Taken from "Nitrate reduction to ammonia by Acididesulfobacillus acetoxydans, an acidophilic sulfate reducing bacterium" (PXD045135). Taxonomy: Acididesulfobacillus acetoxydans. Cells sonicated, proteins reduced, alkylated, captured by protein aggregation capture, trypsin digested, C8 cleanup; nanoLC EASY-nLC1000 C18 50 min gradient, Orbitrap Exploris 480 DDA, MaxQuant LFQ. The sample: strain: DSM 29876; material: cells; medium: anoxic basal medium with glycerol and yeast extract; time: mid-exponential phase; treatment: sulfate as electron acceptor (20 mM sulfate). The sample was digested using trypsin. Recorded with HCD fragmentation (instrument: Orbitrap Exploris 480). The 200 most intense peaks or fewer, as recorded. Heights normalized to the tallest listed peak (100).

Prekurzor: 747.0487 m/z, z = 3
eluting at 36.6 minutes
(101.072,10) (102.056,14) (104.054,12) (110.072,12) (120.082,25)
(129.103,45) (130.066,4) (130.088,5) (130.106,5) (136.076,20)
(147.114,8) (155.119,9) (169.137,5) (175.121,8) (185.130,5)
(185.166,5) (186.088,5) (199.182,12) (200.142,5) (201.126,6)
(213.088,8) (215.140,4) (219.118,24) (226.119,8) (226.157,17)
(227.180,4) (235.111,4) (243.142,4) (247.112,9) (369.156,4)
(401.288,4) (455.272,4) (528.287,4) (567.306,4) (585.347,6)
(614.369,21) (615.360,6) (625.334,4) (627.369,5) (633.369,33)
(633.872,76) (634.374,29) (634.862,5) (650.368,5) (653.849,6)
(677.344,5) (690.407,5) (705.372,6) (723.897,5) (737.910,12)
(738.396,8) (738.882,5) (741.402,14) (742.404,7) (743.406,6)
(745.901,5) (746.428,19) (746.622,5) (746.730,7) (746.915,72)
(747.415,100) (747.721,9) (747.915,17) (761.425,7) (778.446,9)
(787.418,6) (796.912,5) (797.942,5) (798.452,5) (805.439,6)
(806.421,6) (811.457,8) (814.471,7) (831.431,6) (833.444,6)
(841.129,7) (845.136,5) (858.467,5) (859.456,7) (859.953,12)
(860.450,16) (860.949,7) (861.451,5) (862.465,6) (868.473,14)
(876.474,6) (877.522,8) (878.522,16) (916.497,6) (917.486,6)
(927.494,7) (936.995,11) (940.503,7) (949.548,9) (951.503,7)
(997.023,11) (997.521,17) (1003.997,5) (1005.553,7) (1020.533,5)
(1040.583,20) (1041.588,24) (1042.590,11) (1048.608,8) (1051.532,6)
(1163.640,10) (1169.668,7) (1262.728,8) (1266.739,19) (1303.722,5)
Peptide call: M[+15.9949]VGGQEDMIVDVAYQLAQKK (probable)
PTMs: oxidation on M1 | Chemical formula: C96H159N25O32S2 | Calculated mass: 2238.1024 Da | Precursor mass error: +9.7 ppm | Backbone bonds with an ion: 7 of 19 | Source protein: 4-hydroxy-2-oxovalerate aldolase (DEACI_1575, A0A8S0WFD0) | Location: 317-336 | Protein's organism: Acididesulfobacillus acetoxydans | Order not shown by the fragments: M1-V2, G3-I9, Y14-K19
Fragment assignments: y1 at 147.11 | y7 at 878.52 | y8 at 949.55 | y9 at 1048.61 | y10 at 1163.64 | y11 at 1262.73 | y18²⁺ at 997.02 | b2 at 247.11 | y1-H2O at 129.10 | y1-NH3 at 130.09 | a2 at 219.12 | imm Q at 101.07 | imm E at 102.06 | imm M at 104.05 | imm Y at 136.08 | y1-H2O 13C at 130.11 | y18²⁺ 13C at 997.52